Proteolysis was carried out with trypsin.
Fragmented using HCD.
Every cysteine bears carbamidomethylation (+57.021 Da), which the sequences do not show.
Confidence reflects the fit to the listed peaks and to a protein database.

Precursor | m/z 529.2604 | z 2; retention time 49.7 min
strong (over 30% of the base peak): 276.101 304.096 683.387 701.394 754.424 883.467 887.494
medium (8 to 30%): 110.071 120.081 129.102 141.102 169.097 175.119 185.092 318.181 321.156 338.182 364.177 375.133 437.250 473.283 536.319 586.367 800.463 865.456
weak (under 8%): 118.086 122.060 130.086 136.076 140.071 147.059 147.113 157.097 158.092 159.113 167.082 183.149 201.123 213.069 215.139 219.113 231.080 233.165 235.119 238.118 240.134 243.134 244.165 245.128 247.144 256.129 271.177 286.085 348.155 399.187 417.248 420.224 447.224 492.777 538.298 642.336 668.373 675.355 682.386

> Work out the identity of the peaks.
y1 +R 175.119
y2 +Y 338.182
y3 +V 437.250
y4 +V 536.319
y5 +F 683.387
y6 +A 754.424
y7 +E 883.467
b2 +[Carbamyl]-ME 304.096
b3 +A 375.133
y1-NH3 158.092
y2-NH3 321.156
y3-NH3 420.224
y7-H2O 865.456
b2-H2O 286.085
a1 147.059
a2 276.101
internal AF 219.113
internal FV 247.144
internal AFV 318.181
internal EAF 348.155
internal AFVV 417.248
internal EAFV 447.224
imm F 120.081
imm Y 136.076

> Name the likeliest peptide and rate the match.
[Carbamyl]-MEAFVVYR - 0.99

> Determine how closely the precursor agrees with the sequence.
Theoretical m/z = 529.2604, thus error = 0.0 ppm.

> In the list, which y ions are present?
y1, y2, y3, y4, y5, y6 and y7.

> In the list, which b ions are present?
b2 and b3.